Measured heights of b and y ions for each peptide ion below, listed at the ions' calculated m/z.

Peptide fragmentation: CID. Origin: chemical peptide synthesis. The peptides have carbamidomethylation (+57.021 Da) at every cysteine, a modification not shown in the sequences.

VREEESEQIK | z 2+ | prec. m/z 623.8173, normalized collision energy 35
256.177,3 "b2";
260.197,12 "y2";
322.156,1 "b5 2+";
365.672,3 "b6 2+";
385.219,4 "b3";
388.255,9 "y3";
430.193,11 "b7 2+";
494.223,16 "b8 2+";
514.262,13 "b4";
517.298,2 "y4";
550.765,4 "b9 2+";
574.283,3 "y9 2+";
604.330,30 "y5";
643.305,35 "b5";
730.337,15 "b6";
733.373,12 "y6";
859.379,56 "b7";
862.415,8 "y7";
987.438,100 "b8";
991.458,16 "y8";
1100.522,59 "b9"

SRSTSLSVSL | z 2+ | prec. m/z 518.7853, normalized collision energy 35
219.134,53 "y2";
244.140,2 "b2";
318.202,7 "y3";
360.188,1 "b7 2+";
405.234,12 "y4";
409.722,15 "b8 2+";
432.220,2 "b4";
453.238,84 "b9 2+";
475.269,4 "y9 2+";
605.350,1 "y6";
632.336,18 "b6";
706.398,1 "y7";
719.368,14 "b7";
793.430,4 "y8";
818.437,100 "b8";
905.469,13 "b9"

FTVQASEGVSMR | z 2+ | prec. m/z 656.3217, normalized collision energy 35
249.123,7 "b2";
306.159,5 "y2";
348.192,2 "b3";
393.191,53 "y3";
476.250,20 "b4";
482.729,7 "y9 2+";
492.260,9 "y4";
532.264,55 "y10 2+";
547.287,23 "b5";
549.281,53 "y5";
582.788,6 "y11 2+";
634.320,17 "b6";
678.324,42 "y6";
763.362,15 "b7";
765.356,100 "y7";
820.384,5 "b8";
836.393,99 "y8";
919.452,29 "b9";
964.452,68 "y9";
1006.484,4 "b10";
1063.520,25 "y10";
1137.525,3 "b11";
1164.568,3 "y11"

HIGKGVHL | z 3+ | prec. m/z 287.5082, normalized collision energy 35
132.102,18 "y1";
213.129,11 "y4 2+";
218.637,11 "b4 2+";
247.148,2 "b5 2+";
251.150,22 "b2";
269.161,10 "y2";
277.176,1 "y5 2+";
296.682,4 "b6 2+";
305.687,7 "y6 2+";
308.172,7 "b3";
362.229,10 "y7 2+";
365.211,100 "b7 2+";
368.229,3 "y3";
425.251,20 "y4";
436.267,6 "b4"

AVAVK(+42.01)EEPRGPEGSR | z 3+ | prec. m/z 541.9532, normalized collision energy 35
171.113,5 "b2";
242.150,5 "b3";
341.218,4 "b4";
428.225,17 "y8 2+";
492.746,7 "y9 2+";
511.324,5 "b5";
511.785,1 "b9 2+";
557.268,20 "y10 2+";
640.366,2 "b6";
642.321,26 "y11 2+";
691.855,24 "y12 2+";
727.373,100 "y13 2+";
769.409,3 "b7"

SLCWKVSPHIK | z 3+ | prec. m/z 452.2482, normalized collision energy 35
201.123,5 "b2";
361.154,1 "b3";
494.309,5 "y4";
497.795,10 "y8 2+";
577.811,100 "y9 2+";
581.341,4 "y5";
604.816,1 "b10 2+";
634.353,3 "y10 2+";
680.409,2 "y6"

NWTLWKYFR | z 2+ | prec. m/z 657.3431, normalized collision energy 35
301.130,30 "b2";
322.187,12 "y2";
400.216,6 "y5 2+";
402.177,17 "b3";
415.221,3 "b6 2+";
456.758,4 "y6 2+";
485.251,56 "y3";
496.753,2 "b7 2+";
507.282,36 "y7 2+";
515.261,6 "b4";
570.287,8 "b8 2+";
600.322,29 "y8 2+";
613.346,66 "y4";
701.341,10 "b5";
799.425,100 "y5";
829.436,3 "b6";
912.509,70 "y6";
992.499,7 "b7";
1013.557,100 "y7";
1139.567,7 "b8"

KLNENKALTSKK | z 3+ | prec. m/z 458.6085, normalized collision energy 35
147.113,4 "y1";
242.186,4 "b2";
275.208,4 "y2";
324.208,21 "y6 2+";
356.229,8 "b3";
362.240,6 "y3";
364.208,6 "b6 2+";
388.255,9 "y7 2+";
399.727,28 "b7 2+";
445.277,51 "y8 2+";
463.287,9 "y4";
485.272,11 "b4";
506.793,6 "b9 2+";
509.798,2 "y9 2+";
566.820,23 "y10 2+";
576.372,38 "y5";
599.315,4 "b5";
614.356,74 "b11 2+";
623.362,100 "y11 2+";
647.409,26 "y6";
727.410,11 "b6";
1099.611,2 "b10"

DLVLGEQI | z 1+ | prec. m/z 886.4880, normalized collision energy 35
260.160,2 "y2";
328.187,11 "b3";
389.203,3 "y3";
441.271,14 "b4";
446.225,9 "y4";
498.292,8 "b5";
559.309,55 "y5";
627.335,63 "b6";
658.377,22 "y6";
755.393,100 "b7";
771.461,2 "y7"

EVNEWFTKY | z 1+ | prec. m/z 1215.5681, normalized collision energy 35
343.161,3 "b3";
411.224,11 "y3";
472.204,21 "b4";
558.292,55 "y4";
658.283,59 "b5";
744.372,85 "y5";
805.352,100 "b6";
873.414,17 "y6";
906.399,92 "b7";
987.457,38 "y7";
1034.494,49 "b8";
1086.526,21 "y8"

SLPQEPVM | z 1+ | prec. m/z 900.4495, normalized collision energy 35
346.180,3 "y3";
475.222,3 "y4";
555.277,17 "b5";
700.333,100 "y6";
751.398,13 "b7"

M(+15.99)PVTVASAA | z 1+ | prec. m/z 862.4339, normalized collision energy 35
245.095,1 "b2";
319.161,3 "y4";
344.164,10 "b3";
445.212,10 "b4";
519.277,13 "y6";
544.280,29 "b5";
615.317,64 "b6";
618.346,4 "y7";
702.349,39 "b7";
715.398,3 "y8";
773.386,100 "b8"

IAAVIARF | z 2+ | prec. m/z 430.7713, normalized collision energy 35
166.086,11 "y1";
185.128,44 "b2";
256.166,26 "b3";
322.187,9 "y2";
338.711,6 "y6 2+";
348.232,26 "b7 2+";
355.234,53 "b4";
374.229,2 "y7 2+";
393.224,40 "y3";
468.318,21 "b5";
506.309,100 "y4";
539.355,6 "b6";
605.377,31 "y5";
676.414,97 "y6";
695.456,26 "b7";
747.451,10 "y7"

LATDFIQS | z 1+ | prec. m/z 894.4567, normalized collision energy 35
347.193,2 "y3";
401.203,4 "b4";
494.261,3 "y4";
548.271,39 "b5";
661.356,100 "b6";
710.336,13 "y6";
781.373,4 "y7";
789.414,77 "b7"